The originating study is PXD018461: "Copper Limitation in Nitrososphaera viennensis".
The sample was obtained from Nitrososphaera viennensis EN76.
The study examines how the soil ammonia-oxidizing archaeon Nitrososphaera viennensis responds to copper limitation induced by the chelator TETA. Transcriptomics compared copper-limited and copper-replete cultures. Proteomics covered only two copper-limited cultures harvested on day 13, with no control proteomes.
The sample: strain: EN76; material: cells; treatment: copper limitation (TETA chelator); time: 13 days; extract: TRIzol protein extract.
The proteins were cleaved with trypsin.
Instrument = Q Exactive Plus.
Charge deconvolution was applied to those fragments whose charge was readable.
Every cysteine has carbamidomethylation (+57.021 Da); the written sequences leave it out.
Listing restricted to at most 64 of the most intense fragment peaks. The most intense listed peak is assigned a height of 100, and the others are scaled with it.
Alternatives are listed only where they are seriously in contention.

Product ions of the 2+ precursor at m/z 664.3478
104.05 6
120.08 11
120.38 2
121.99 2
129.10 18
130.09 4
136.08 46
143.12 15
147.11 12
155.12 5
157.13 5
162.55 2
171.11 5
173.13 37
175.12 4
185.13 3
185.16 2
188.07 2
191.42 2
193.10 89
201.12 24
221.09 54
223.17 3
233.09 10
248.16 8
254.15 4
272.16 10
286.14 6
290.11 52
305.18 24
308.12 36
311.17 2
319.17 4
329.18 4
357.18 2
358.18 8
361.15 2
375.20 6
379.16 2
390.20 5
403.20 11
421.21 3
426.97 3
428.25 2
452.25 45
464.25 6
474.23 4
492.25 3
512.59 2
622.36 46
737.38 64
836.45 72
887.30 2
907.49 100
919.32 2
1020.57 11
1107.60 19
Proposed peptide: GYSLAVDGIFGTK (99%)
PTMs: none; Molecular formula: C61H94N14O19; Monoisotopic mass: 1326.6820 Da; Matched intensity: 91%; Bonds covered: 10 of 12; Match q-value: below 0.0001; Protein: Peptidoglycan binding-like domain-containing protein (NVIE_023750, A0A060HT28); Residues: 456-468; Observed mass: 1326.681 Da
Matched peaks:
- y9, 907.49
- a2, 193.10
- y8, 836.45
- y7, 737.38
- b2, 221.09
- b3-H2O, 290.11
- Imm-Y, 136.08
- y6, 622.36
- y4, 452.25
- internal-SL-CO, 173.13
- b3, 308.12
- internal-SL, 201.12
- y3, 305.18
- y11, 1107.60
- y1-H2O, 129.10
- internal-AV-CO, 143.12
- y1, 147.11
- b4-H2O, 403.20
- y10, 1020.57
- Imm-F, 120.08
- internal-SLA, 272.16
- y2, 248.16
- internal-AVD, 286.14
- a5, 464.25
- internal-GIFG, 375.20
- internal-AV, 171.11
- internal-LA-CO, 157.13
- internal-SLA-H2O, 254.15
- b5-H2O, 474.23
- y1-NH3, 130.09
- internal-LA, 185.13
- b4, 421.21
- b5, 492.25